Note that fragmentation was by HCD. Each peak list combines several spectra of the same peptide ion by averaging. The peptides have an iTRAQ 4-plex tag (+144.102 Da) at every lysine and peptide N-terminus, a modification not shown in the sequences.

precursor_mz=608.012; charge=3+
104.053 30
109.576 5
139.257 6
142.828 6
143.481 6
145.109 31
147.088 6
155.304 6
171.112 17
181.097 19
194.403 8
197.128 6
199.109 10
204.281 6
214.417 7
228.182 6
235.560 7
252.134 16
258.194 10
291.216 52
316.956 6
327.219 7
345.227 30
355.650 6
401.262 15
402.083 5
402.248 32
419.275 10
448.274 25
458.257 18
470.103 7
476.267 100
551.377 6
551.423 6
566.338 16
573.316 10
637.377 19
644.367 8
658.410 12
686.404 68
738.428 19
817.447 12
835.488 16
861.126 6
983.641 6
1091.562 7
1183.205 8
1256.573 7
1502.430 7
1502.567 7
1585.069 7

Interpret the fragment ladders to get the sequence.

Precursor m/z = 608.012, charge = 3+, neutral mass = 1821.014 Da.

y ladder (C-terminus first), start = water + proton (19.018):
y1 291.216: +272.198 = K(+144.10)
y2 419.275: +128.059 = Q
y3 566.338: +147.063 = F
y4 637.377: +71.039 = A
y5 738.428: +101.051 = T
y6 835.488: +97.060 = P
MH+ - last y ion: 986.53 = a gap (residues unknown)

Here is the b series, read from the N-terminus and starting from a proton (1.007):
b1 258.194: +257.187 = L/I with the terminal +144.10
b2 345.227: +87.033 = S
b3 476.267: +131.040 = M
b4 573.316: +97.049 = P
b5 686.404: +113.088 = L/I
b6 817.447: +131.043 = M

Joining the ladders at b 817.447 and y 835.488: 170.09 = possibly A + V, or G + L/I (order not shown)

The steps fix LSMPLM[170.09]PTAFQK, where a mass stands for residues that they leave open. L = Leu or Ile.

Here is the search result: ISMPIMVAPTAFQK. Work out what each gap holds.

The gap of 170.09 is VA, calculated 170.106.
Whole peptide: calculated 1821.014 Da, measured 1821.014.

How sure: almost certain, 99%
Marked peaks:
b3: 476.267
b5: 686.404
y1: 291.216
y2-NH3: 402.248
tag ion: 145.109
immonium M: 104.053
b2: 345.227
a3: 448.274
y4: 637.377
internal PT-H2O: 181.097
y5: 738.428
b3-H2O: 458.257
internal VA: 171.112
y6: 835.488
y3: 566.338
y2-H2O: 401.262
a5: 658.410
b6: 817.447
y2: 419.275
b4: 573.316
b1: 258.194
internal PT: 199.109
b2-H2O: 327.219